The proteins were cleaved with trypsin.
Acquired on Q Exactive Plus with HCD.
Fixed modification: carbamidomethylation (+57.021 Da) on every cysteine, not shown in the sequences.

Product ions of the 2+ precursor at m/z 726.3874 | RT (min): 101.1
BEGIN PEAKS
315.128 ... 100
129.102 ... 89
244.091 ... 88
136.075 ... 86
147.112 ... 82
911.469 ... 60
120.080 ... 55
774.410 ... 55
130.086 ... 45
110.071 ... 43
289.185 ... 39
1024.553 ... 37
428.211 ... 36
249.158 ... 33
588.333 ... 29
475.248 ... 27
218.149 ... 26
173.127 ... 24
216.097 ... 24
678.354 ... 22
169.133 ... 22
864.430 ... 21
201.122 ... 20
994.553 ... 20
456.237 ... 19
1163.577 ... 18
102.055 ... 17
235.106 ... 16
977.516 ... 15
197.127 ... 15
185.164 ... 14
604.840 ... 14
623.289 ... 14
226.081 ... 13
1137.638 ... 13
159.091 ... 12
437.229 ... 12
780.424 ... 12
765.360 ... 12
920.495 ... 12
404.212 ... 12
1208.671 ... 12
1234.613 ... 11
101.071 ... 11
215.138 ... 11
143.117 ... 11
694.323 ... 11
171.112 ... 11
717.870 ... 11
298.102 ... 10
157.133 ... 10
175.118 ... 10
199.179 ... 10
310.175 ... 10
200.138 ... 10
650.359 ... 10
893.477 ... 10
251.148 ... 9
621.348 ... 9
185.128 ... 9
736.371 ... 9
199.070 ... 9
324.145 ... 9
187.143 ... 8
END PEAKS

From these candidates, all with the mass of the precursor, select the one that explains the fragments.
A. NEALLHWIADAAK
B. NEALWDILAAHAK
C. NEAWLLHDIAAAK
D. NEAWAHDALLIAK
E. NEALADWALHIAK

Option A. Matched b and y ions stand at 21 for A, 10 for B, 12 for C, 8 for D and 10 for E.

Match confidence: 99%
Interpreted peaks: imm E = 102.055; imm H = 110.071; y1-H2O = 129.102; y1-NH3 = 130.086; y1 = 147.112; int. AL-CO = 157.133; imm W = 159.091; int. AL = 185.128; y2-H2O = 200.138; y2-NH3 = 201.122; a2 = 216.097; y2 = 218.149; b2-H2O = 226.081; b2 = 244.091; int. LH = 251.148; y3 = 289.185; b3-NH3 = 298.102; b3 = 315.128; int. HW = 324.145; y4 = 404.212; b4 = 428.211; int. LHW = 437.229; y8^2+ = 456.237; y5 = 475.248; y6 = 588.333; y11^2+ = 604.840; a6 = 650.359; b6 = 678.354; precursor-NH3^2+ = 717.870; y7 = 774.410; b7 = 864.430; y8 = 911.469; b8 = 977.516; y9 = 1024.553; y10 = 1137.638; b10 = 1163.577; y11 = 1208.671; b11 = 1234.613